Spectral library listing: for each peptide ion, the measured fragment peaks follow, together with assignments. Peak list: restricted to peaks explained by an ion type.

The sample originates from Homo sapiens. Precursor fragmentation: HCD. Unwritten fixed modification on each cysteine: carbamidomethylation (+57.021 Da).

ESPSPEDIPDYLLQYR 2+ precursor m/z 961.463
157.098   4% (int SP-CO)
185.093   11% (int SP)
338.181   3% (y2)
342.131   29% (int PED)
411.191   2% (int PSPE)
455.214   11% (int PEDI)
466.246   3% (y3)
480.211   3% (b5-H2O)
526.214   13% (int PSPED)
579.326   10% (y4)
639.304   5% (int PSPEDI)
692.418   5% (y5)
761.387   17% (y12^2)
761.882   19% (y12^2 M+1)
853.428   9% (y14^2)
853.932   14% (y14^2 M+1)
855.478   9% (y6)
970.499   3% (y7)
1067.556   100% (y8)
1180.638   10% (y9)
1295.654   10% (y10)
1521.767   18% (y12)
1522.772   24% (y12 M+1)
Reliability: 99%

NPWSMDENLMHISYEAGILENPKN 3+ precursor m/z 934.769
104.053   11% (immonium M)
110.072   48% (immonium H)
136.076   14% (immonium Y)
159.092   87% (immonium W)
184.108   29% (a2)
195.076   23% (b2-NH3)
212.103   24% (b2)
226.155   100% (int PK)
256.144   15% (int PW-CO)
261.156   13% (y2)
284.139   14% (int PW)
358.208   67% (y3)
381.155   28% (b3-NH3)
398.182   42% (b3)
468.187   13% (b4-NH3)
472.254   20% (y4)
601.292   14% (y5)
714.378   23% (y6)
884.490   18% (y8)
955.523   17% (y9)
1084.552   11% (y10)
1159.531   11% (y20^2)
1203.067   20% (y21^2)
1247.615   12% (y11)
1334.659   44% (y12)
1447.750   20% (y13)
1584.813   14% (y14)
Reliability: 99%